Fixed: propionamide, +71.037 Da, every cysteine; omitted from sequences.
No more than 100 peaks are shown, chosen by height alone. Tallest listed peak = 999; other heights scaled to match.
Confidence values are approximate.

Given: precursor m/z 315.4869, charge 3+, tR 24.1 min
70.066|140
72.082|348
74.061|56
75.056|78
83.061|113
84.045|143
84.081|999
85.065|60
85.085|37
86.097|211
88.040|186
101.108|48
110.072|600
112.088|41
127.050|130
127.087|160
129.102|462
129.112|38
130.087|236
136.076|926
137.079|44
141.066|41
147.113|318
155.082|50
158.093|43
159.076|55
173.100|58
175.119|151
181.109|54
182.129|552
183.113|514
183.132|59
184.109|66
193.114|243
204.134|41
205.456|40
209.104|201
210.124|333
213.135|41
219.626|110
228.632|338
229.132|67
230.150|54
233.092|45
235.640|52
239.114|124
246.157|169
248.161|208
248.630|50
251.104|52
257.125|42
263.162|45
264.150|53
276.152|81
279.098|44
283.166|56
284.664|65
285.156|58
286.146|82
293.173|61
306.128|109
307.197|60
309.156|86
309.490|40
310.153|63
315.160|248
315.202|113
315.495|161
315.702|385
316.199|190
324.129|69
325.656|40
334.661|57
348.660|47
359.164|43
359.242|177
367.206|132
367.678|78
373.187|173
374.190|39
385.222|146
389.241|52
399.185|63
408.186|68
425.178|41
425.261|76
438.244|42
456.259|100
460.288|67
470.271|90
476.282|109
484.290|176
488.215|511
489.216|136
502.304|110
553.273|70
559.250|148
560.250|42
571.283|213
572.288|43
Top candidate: [Gln->pyro-Glu]-QVYDAHTK
Confidence in the match: near certain, 99%
Formula: C42H61N11O14; Theoretical neutral mass: 943.4399 Da; Source protein: Caveolin-1 (CAV1, Q03135); Species: Homo sapiens; Measured neutral mass: 943.439 Da; Order not fixed by the main ion series: Q1-V2
What each peak is:
| m/z | ion |
|---|---|
| 72.082 | imm(V) |
| 74.061 | y1++ |
| 84.045 | a1 |
| 84.081 | imm(K-NH3) |
| 85.085 | imm(K-NH3) isotope |
| 88.040 | imm(D) |
| 101.108 | imm(K) |
| 110.072 | imm(H) |
| 129.102 | y1-H2O |
| 130.087 | y1-NH3 |
| 136.076 | imm(Y) |
| 137.079 | imm(Y) isotope |
| 147.113 | y1 |
| 183.113 | a2 |
| 184.109 | y3-H2O++ |
| 193.114 | y3++ |
| 219.626 | y4-H2O++ |
| 228.632 | y4++ |
| 229.132 | y4++ isotope |
| 230.150 | y2-H2O |
| 248.161 | y2 |
| 286.146 | y5++ |
| 310.153 | internal-AHT |
| 324.129 | internal-DAH |
| 359.164 | y6-NH3++ |
| 367.206 | y3-H2O |
| 367.678 | y6++ |
| 385.222 | y3 |
| 425.178 | internal-DAHT |
| 438.244 | y4-H2O |
| 456.259 | y4 |
| 553.273 | y5-H2O |
| 571.283 | y5 |
| 572.288 | y5 isotope |

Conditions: The biological source of the sample is Homo sapiens. Experimental condition: material: anti-Flag immunoprecipitate from whole-cell lysate; extract: Flag affinity pull-down, SDS-PAGE gel bands. Proteins were digested with trypsin. How were the spectra acquired? On Q Exactive HF, using HCD.